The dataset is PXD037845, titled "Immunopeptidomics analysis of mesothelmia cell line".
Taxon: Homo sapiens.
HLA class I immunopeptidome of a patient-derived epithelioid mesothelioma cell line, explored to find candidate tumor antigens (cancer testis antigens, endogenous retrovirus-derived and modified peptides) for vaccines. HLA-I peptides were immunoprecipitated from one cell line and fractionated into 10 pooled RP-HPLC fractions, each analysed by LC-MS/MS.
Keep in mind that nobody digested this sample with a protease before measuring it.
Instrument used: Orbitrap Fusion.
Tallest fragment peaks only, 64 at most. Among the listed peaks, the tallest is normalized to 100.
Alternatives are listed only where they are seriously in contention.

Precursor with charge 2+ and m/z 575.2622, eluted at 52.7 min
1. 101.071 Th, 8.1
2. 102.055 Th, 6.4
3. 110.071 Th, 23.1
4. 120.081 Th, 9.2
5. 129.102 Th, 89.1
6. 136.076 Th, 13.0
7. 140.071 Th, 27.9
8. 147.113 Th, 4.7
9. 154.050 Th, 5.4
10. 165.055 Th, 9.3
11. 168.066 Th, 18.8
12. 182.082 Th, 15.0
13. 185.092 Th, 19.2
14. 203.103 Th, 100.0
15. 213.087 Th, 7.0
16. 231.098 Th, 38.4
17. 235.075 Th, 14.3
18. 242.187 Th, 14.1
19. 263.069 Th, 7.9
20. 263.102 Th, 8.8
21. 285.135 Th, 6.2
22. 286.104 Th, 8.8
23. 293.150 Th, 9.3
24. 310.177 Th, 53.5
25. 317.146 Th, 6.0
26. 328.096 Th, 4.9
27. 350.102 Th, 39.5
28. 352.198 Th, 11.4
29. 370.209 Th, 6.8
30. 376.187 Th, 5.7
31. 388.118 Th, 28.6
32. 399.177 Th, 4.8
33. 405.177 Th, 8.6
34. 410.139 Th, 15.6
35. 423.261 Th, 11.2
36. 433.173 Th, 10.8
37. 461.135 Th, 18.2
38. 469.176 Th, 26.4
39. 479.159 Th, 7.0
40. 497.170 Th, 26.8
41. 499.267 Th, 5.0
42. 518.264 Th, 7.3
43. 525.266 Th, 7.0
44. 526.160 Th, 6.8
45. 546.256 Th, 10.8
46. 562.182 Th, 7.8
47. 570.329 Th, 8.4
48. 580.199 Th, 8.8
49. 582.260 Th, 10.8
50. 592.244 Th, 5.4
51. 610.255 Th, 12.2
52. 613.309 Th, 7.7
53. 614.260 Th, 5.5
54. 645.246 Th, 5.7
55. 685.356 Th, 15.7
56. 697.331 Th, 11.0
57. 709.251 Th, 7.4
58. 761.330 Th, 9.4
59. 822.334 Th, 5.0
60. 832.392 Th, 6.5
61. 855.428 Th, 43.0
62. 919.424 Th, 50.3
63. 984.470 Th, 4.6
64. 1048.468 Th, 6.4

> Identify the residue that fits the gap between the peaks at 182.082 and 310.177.
The spacing of 128.095 matches lysine (K), whose residue mass is 128.095.

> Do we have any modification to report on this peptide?
Yes. Modification list: oxidation on M4.

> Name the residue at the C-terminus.
That is tyrosine (Y).

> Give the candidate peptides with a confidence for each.
TESM[+15.9949]DFLKY (prob. 99%)

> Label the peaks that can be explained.
| m/z | ion |
|---|---|
| 102.055 | imm. E |
| 120.081 | imm. F |
| 136.076 | imm. Y |
| 182.082 | y1 |
| 203.103 | a2 |
| 213.087 | b2-H2O |
| 231.098 | b2 |
| 293.150 | y2-NH3 |
| 310.177 | y2 |
| 350.102 | internal-SM[+15.9949]D |
| 376.187 | internal-DFL |
| 410.139 | internal-M[+15.9949]DF |
| 423.261 | y3 |
| 497.170 | internal-SM[+15.9949]DF |
| 562.182 | b5-H2O |
| 570.329 | y4 |
| 580.199 | b5 |
| 685.356 | y5 |
| 709.251 | b6-H2O |
| 822.334 | b7-H2O |
| 832.392 | y6 |
| 855.428 | y7-CH4SO |
| 919.424 | y7 |
| 984.470 | y8-CH4SO |
| 1048.468 | y8 |

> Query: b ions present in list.
b2 and b5.

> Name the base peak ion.
The signal at m/z 203.103 is annotated a2: the first 2 residues (TE), charge 1+, minus CO.

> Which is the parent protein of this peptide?
Nardilysin (NRDC, O43847), residues 868 to 876.

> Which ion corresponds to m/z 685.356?
It is y5 at m/z 685.356: the last 5 residues (DFLKY), charge 1+.